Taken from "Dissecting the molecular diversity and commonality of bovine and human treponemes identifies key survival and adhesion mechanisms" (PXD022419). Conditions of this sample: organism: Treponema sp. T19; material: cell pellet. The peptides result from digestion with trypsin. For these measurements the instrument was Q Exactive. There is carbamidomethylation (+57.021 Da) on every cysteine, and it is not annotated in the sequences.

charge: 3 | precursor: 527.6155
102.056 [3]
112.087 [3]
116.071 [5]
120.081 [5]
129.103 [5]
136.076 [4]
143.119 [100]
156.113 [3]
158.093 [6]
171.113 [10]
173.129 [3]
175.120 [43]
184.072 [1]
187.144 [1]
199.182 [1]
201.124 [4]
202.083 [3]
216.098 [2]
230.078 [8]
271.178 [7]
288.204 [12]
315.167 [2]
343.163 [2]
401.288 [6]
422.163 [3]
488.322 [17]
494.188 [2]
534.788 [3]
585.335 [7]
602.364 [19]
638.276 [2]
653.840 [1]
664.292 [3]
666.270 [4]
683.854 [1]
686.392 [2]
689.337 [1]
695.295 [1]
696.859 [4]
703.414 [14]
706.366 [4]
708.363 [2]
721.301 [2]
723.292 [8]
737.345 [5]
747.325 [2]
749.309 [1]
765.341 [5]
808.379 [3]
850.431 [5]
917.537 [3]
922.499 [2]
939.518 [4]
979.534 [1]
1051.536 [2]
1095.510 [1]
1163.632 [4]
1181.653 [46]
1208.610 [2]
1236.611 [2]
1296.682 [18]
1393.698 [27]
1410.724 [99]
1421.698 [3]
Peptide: GINDLETLTNSLLR + a sodium ion in place of a proton (+21.982 Da) (site open) (confidence 90%)
From protein: Cytoplasmic filament protein A (HMPREF9195_01618, A0AA87TEN0)
Ion assignments:
m/z 143.119: a2
m/z 1410.724: y12
m/z 1181.653: y10
m/z 175.120: y1
m/z 1393.698: y12-NH3
m/z 602.364: y5
m/z 1296.682: y11
m/z 488.322: y4
m/z 703.414: y6
m/z 288.204: y2
m/z 171.113: b2
m/z 230.078: int. ND
m/z 271.178: y2-NH3
m/z 585.335: y5-NH3
m/z 401.288: y3
m/z 158.093: y1-NH3
m/z 737.345: a7
m/z 765.341: b7
m/z 201.124: int. SL
m/z 696.859: y12-H2O²⁺
m/z 917.537: y8
m/z 202.083: int. NS
m/z 112.087: immonium R-NH3
m/z 534.788: y9²⁺
m/z 173.129: int. SL-CO
m/z 664.292: b6
m/z 216.098: int. TN
m/z 1051.536: y9-NH3
m/z 315.167: int. NSL
m/z 343.163: int. IND
m/z 494.188: int. NDLE[+21.9819]
m/z 747.325: b7-H2O
m/z 184.072: int. NS-H2O